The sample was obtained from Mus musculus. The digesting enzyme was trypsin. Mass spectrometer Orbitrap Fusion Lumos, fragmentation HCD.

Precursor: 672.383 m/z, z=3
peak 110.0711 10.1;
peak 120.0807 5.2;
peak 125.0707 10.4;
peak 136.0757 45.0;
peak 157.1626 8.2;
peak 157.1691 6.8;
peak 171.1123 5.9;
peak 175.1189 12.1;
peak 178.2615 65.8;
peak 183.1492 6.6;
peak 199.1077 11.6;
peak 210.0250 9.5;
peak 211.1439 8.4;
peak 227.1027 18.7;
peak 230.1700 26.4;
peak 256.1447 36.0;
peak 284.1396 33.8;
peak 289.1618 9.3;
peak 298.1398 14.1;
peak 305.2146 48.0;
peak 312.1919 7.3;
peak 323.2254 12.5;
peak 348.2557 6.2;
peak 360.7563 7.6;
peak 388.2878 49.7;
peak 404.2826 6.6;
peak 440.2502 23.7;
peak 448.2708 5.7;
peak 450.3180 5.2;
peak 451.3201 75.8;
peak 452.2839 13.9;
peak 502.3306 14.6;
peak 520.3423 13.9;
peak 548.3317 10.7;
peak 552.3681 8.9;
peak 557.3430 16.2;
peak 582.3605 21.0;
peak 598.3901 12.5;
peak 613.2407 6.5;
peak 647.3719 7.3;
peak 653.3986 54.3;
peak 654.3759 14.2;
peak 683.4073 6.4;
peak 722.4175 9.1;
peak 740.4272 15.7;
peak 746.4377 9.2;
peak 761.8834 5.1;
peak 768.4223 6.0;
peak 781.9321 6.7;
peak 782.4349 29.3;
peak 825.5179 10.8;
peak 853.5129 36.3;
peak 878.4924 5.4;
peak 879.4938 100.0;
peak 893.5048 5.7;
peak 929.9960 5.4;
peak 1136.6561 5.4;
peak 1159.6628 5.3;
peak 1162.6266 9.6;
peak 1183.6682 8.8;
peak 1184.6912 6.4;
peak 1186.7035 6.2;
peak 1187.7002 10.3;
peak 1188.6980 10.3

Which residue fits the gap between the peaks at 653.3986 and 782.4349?
Measured gap 129.0363 versus residue mass 129.0426: a match to glutamate (E).

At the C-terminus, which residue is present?
K, that is, lysine.

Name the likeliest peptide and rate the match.
LGYSK[TMTpro]PWPEAMK[TMTpro]
Posterior probability: 99%
Other contenders: none in contention

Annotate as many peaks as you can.
  879.4938 y5
  451.3201 y1
  653.3986 y3
  305.2146 tag ion
  136.0757 Imm-Y
  853.5129 b5
  782.4349 y4
  440.2502 y5^2+
  582.3605 y2
  740.4272 int. GYSK[TMTpro]
  298.1398 int. PEA
  825.5179 a5
  1162.6266 y7
  683.4073 int. YSK[TMTpro]
  171.1123 b2

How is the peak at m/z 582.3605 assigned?
m/z 582.3605 is labelled y2, which refers to the last 2 residues (MK), charge 1+.

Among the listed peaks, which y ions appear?
y1, y2, y3, y4, y5 and y7.